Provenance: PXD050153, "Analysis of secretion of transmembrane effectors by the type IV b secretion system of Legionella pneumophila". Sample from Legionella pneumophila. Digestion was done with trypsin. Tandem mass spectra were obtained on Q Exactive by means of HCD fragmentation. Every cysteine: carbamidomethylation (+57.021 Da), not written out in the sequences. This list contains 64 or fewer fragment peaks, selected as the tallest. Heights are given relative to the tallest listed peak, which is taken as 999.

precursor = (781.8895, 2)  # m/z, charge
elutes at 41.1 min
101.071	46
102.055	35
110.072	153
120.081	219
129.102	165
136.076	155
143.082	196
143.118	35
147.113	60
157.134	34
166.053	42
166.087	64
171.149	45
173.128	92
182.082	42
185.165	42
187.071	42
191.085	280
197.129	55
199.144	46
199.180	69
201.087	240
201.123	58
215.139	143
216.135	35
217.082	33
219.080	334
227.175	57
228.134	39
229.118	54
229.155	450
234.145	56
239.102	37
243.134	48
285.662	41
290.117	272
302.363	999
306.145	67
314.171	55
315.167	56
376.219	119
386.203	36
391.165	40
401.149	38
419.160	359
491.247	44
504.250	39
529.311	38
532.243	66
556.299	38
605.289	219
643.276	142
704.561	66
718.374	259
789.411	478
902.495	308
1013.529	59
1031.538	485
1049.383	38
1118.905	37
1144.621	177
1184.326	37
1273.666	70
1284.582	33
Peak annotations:
147.11: y1
234.15: y2
376.22: y4
491.25: y5
605.29: y6
718.37: y7
789.41: y8
902.50: y9
1031.54: y10
1144.62: y11
1273.67: y12
219.08: b2
290.12: b3
419.16: b4
532.24: b5
129.10: y1-18
216.14: y2-18
386.20: y8-18^2
1013.53: y10-18
401.15: b4-18
643.28: b6-18
191.09: a2
391.17: a4
504.25: a5
143.08: int(AA)
187.07: int(DA)
201.09: int(AE)
215.14: int(EI-28)
228.13: int(IN)
243.13: int(EI)
314.17: int(AEI)
102.06: Imm-E
Interpretation: SMAEIELAINDAASK, secure
Mods: none
Molecular formula: C65H111N17O25S
Precursor error: -0.8 ppm
Share of listed intensity explained: 60%
Backbone bonds with an ion: 12 of 14